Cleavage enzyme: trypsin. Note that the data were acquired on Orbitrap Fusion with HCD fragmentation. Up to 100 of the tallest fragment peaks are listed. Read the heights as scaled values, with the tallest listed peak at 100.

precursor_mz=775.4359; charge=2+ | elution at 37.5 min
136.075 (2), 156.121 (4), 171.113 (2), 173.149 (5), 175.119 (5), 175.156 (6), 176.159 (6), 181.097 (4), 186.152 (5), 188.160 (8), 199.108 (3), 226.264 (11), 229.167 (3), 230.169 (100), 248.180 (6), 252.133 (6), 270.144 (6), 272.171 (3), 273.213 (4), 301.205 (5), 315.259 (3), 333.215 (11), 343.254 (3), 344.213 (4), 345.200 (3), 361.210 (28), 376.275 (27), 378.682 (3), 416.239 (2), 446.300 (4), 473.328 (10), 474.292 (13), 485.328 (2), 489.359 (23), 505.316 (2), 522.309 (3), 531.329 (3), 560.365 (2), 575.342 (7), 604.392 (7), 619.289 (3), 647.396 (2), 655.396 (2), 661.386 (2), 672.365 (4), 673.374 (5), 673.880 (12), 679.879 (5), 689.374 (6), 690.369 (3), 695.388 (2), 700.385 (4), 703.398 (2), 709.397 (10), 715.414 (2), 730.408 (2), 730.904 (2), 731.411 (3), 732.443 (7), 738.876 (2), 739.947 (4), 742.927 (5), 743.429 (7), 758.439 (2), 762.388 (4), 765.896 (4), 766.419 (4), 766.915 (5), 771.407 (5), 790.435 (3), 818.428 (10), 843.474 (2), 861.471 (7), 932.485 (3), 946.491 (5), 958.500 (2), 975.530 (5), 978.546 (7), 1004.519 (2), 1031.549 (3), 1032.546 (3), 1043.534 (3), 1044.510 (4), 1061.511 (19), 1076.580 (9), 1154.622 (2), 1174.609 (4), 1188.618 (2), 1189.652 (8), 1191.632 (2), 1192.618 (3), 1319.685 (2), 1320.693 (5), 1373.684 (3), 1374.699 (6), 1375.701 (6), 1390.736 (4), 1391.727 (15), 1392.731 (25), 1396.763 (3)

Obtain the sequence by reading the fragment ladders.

Taking the precursor at m/z 775.4359 with its charge of 2+, we get a neutral mass of 1548.857 Da.

y series read C-terminus first; origin at water plus a proton (19.018):
y1 376.275: +357.257 = K(+229.16)
y2 489.359: +113.084 = L/I
y3 604.392: +115.033 = D
y4 732.443: +128.051 = Q
y6 975.530: +243.087 = a gap consistent with D + Q, or E + N, or G + W
y7 1076.580: +101.050 = T
y8 1189.652: +113.072 = L/I
Spacing between the final y ion and MH+: 360.21 = M with the terminal +229.16

From the N-terminus, the b series, with one proton (1.007) as its origin:
b1 361.210: +360.203 = M with the terminal +229.16
b2 474.292: +113.082 = L/I
b3 575.342: +101.050 = T
b4 689.374: +114.032 = N
b5 818.428: +129.054 = E
b6 946.491: +128.063 = Q
b7 1061.511: +115.020 = D
b8 1174.609: +113.098 = L/I
Step from the final b ion to the whole peptide (MH+ - H2O): 357.24 = K(+229.16)

So the match is [TMT6plex]-MITNEQDLK[TMT6plex], and its mass works out to 1548.859 Da. Telling L from I takes more than these masses.

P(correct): 99%
Identified fragments: y1+ = 376.275 | y2+ = 489.359 | y3+ = 604.392 | y4+ = 732.443 | y6+ = 975.530 | y7+ = 1076.580 | y8+ = 1189.652 | b1+ = 361.210 | b2+ = 474.292 | b3+ = 575.342 | b4+ = 689.374 | b5+ = 818.428 | b6+ = 946.491 | b7+ = 1061.511 | b8+ = 1174.609 | y4-NH3+ = 715.414 | y5-H2O+ = 843.474 | y6-NH3+ = 958.500 | b4-NH3+ = 672.365 | a1+ = 333.215 | a2+ = 446.300 | a4+ = 661.386 | a5+ = 790.435 | p-H2O++ = 766.419 | p-NH3++ = 766.915 | tag ion = 230.169